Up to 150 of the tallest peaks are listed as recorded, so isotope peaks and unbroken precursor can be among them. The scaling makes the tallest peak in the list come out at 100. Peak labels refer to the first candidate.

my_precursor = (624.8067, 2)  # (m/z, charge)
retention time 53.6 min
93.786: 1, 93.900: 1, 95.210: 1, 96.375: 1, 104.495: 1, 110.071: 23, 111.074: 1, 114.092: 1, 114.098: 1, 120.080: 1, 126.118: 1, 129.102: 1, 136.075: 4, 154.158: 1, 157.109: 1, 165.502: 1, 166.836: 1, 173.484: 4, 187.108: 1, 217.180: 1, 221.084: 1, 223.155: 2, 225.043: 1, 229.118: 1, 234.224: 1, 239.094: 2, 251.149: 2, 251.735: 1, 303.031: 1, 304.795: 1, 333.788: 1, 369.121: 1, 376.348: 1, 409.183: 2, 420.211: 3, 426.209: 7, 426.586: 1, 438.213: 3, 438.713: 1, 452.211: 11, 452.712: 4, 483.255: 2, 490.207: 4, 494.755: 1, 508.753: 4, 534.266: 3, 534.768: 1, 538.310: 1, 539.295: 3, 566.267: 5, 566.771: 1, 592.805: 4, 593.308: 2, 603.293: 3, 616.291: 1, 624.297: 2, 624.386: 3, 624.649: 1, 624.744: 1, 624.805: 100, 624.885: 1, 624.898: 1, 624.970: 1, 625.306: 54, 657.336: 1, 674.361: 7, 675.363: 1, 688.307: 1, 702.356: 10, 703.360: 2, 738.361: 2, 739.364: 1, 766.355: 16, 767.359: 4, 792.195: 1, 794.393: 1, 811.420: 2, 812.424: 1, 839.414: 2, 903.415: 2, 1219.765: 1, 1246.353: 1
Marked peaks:
m/z 110.071: immonium H
m/z 111.074: immonium H isotope
m/z 136.075: immonium Y
m/z 223.155: internal HI-CO
m/z 229.118: internal DI
m/z 251.149: internal HI
m/z 426.209: b4-CH4SO
m/z 452.211: b7^2
m/z 452.712: b7^2 isotope
m/z 483.255: y4
m/z 490.207: b4
m/z 508.753: b8^2
m/z 539.295: b5-CH4SO
m/z 566.267: b9^2
m/z 566.771: b9^2 isotope
m/z 592.805: parent-CH4SO^2
m/z 593.308: parent-CH4SO^2 isotope
m/z 603.293: b5
m/z 616.291: parent-NH3^2
m/z 624.805: parent^2
m/z 702.356: b6-CH4SO
m/z 703.360: b6-CH4SO isotope
m/z 738.361: a6
m/z 739.364: a6 isotope
m/z 766.355: b6
m/z 767.359: b6 isotope
m/z 839.414: b7-CH4SO
m/z 903.415: b7
Proposed sequence: RM(+15.99)ADIYHIDV
Probability: 99%
Modifications: oxidation on M2
Formula: C54H85N15O17S
Backbone bonds with an ion: 6 of 9
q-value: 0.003
Source protein: F-box only protein 30 (FBXO30, Q8TB52)
Residues: 447-456
Organism: Homo sapiens
Residues the ladder does not order: R1-D4

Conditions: The sample is from Homo sapiens. The sample: run type: fraction series; strain: SK-N-MC expressing HLA-A*02:01; material: cells; health: Ewing sarcoma; treatment: interferon gamma; dose: 100 IU/mL; time: 24 h; extract: HLA class I peptides (bb7.2 immunoprecipitation); fraction: 2. Was there a digestion step? No, the peptides were measured without protease treatment. Setup: Orbitrap Fusion, HCD.